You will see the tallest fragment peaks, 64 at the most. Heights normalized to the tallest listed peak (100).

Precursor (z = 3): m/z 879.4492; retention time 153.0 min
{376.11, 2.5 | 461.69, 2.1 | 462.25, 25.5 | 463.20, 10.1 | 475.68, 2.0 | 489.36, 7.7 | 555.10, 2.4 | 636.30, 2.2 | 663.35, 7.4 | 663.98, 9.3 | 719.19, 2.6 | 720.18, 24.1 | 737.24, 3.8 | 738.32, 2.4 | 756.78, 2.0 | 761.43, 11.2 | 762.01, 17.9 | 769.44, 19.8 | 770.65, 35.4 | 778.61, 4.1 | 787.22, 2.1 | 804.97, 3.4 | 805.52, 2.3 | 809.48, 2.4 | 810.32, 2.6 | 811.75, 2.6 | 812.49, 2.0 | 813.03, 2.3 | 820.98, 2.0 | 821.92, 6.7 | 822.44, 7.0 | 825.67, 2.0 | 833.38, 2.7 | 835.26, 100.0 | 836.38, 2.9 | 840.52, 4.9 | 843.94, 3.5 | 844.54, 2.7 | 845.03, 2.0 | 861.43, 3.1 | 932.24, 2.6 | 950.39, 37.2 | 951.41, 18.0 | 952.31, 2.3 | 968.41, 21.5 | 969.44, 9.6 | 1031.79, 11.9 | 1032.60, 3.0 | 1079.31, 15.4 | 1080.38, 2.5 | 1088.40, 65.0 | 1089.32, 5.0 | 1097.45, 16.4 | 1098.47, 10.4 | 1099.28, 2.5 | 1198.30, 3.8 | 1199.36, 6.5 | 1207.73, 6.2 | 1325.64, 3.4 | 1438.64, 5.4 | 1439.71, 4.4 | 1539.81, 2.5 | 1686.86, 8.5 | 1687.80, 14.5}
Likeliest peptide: [TMTpro]-LGDNTYPFLLTFPDYLPC[Carbamidomethyl]SV - very likely, 90%
Modified residues: a TMTpro tag on the N-terminus and carbamidomethylation on C18
Precursor mass error: +2.0 ppm
From protein: S-arrestin (Sag, P20443)
Protein's organism: Mus musculus
Peptide ends: one end was not made by the enzyme
Residues whose order the peaks leave open: L1-T5, P7-L9, P13-Y15, P17-V20
Ions assigned:
| m/z | ion |
|---|---|
| 462.25 | y4+ |
| 950.39 | y8+ |
| 1097.45 | y9+ +F |
| 805.52 | b5+ |
| 968.41 | b6+ +Y |
| 1325.64 | b9+ +PFL |
| 1438.64 | b10+ +L |
| 720.18 | b10++ |
| 1539.81 | b11+ +T |
| 770.65 | b11++ |
| 1686.86 | b12+ +F |
| 843.94 | b12++ |
| 1031.79 | b15++ +PDY |
| 1088.40 | b16++ +L |
| 761.43 | b11-H2O++ |
| 1207.73 | b18-H2O++ |
| 835.26 | b12-H2O++ or y7-H2O+ |
| 1079.31 | b16-H2O++ or y9-H2O+ |
| 463.20 | y4+ 13C |
| 969.44 | b6+ 13C |
| 1098.47 | y9+ 13C |
| 1439.71 | b10+ 13C |

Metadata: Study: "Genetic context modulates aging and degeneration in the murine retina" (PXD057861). Species of origin: Mus musculus. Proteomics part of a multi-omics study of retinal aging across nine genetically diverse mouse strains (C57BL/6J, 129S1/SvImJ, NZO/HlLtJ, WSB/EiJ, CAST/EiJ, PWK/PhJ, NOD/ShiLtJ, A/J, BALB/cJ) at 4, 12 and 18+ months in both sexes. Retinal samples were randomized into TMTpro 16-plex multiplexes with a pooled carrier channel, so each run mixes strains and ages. Recorded for this sample: material: retina; mixed conditions: nine mouse strains at 4, 12 and 18 months, both sexes, plus pooled carrier channel. Protease: trypsin. The peptide ions were fragmented by CID; the mass spectrometer was Orbitrap Eclipse. Fragment m/z values are accurate only to about 0.5.